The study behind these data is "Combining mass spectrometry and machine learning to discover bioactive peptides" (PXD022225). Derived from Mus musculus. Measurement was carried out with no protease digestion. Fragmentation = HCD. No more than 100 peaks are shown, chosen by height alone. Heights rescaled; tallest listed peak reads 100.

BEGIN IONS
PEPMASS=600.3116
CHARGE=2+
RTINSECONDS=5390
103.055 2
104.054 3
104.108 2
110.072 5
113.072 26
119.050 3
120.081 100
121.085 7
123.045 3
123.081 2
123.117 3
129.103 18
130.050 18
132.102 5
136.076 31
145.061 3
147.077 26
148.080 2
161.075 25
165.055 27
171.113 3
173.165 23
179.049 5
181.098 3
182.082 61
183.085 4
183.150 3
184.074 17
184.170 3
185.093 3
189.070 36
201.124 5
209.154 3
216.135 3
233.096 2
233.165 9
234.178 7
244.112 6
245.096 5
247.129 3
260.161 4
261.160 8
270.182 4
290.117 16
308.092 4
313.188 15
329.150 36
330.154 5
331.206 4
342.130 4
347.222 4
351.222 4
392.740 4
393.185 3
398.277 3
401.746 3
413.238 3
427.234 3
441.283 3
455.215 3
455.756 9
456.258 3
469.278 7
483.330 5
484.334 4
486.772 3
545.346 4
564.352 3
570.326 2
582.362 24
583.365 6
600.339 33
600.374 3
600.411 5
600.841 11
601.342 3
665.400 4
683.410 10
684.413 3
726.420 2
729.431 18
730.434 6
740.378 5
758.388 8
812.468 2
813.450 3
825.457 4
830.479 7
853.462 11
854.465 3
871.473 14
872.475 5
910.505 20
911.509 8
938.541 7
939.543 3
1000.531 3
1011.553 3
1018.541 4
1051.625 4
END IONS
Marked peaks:
182.082: y1 +Y
329.150: y2 +F
726.420: y6
813.450: y7 +S
910.505: y8 +P
455.756: y8(2+)
1011.553: y9 +T
189.070: b2 +GM
290.117: b3 +T
758.388: b8
871.473: b9 +L
1018.541: b10 +F
740.378: b8-H2O
853.462: b9-H2O
427.234: b9-H2O(2+)
1000.531: b10-H2O
161.075: a2
185.093: int. PS
216.135: int. SK
233.096: int. MT
233.165: int. LF-CO
261.160: int. LF
270.182: int. GVL
313.188: int. PSK
398.277: int. KGVL
469.278: int. PSKGV
582.362: int. PSKGVL
104.054: imm M
120.081: imm F
136.076: imm Y
121.085: imm F iso1
183.085: y1 iso1
330.154: y2 iso1
456.258: y8(2+) iso1
583.365: int. PSKGVL iso1
854.465: b9-H2O iso1
872.475: b9 iso1
911.509: y8 iso1
Candidate peptides:
1. GMTPSKGVLFY: very high
Modifications: none; Monoisotopic mass: 1198.6056 Da; Precursor error: +2.5 ppm; Protein match: Transitional endoplasmic reticulum ATPase (Vcp, Q01853); Position in protein: 507-517; Species: Mus musculus; Observed mass: 1198.609 Da; Order not shown by the fragments: G1-M2, K6-V8